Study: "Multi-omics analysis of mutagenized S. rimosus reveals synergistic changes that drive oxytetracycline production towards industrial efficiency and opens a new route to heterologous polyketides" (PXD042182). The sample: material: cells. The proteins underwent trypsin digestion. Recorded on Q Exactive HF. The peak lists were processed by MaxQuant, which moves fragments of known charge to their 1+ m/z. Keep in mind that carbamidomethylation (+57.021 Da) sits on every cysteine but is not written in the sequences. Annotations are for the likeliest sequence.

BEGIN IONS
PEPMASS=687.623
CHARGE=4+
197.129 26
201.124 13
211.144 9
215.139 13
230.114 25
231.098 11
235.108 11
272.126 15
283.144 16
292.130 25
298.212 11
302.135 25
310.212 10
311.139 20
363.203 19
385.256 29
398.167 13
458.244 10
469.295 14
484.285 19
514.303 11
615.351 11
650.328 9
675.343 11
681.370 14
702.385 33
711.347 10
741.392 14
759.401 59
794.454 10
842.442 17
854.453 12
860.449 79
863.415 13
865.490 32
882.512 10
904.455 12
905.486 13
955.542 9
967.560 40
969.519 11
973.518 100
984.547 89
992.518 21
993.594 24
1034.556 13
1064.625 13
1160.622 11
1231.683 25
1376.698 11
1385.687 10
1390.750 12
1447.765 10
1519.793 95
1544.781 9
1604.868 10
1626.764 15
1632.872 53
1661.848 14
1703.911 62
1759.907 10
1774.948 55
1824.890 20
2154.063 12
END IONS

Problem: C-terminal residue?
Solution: It is arginine (R).

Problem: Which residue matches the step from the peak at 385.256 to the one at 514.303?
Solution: The spacing of 129.047 matches glutamate (E), whose residue mass is 129.043.

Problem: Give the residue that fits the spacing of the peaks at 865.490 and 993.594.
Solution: The gap comes to 128.104. The residue that fits is lysine (K), residue mass 128.095.

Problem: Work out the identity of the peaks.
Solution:
197.129  internal LT-H2O
211.144  internal PL
215.139  internal LT
231.098  internal TE
385.256  y3
398.167  internal PNAD
469.295  b5
514.303  y4
615.351  y5
681.370  b7
702.385  y6
741.392  y7-H2O
759.401  y7
794.454  b8
842.442  y8-H2O
860.449  y8
865.490  b9
993.594  b10
1390.750  b14
1519.793  b15
1632.872  b16
1703.911  b17
1774.948  b18

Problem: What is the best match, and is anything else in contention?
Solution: GLAARPDLAKPNADELAALTGSTEPLR
Assignment confidence: firm

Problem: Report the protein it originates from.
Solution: Tagatose-6-phosphate kinase (lacC1, A0ABY3Z094), residues 175 to 201.

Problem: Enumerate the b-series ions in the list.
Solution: b5, b7, b8, b9, b10, b14, b15, b16, b17 and b18.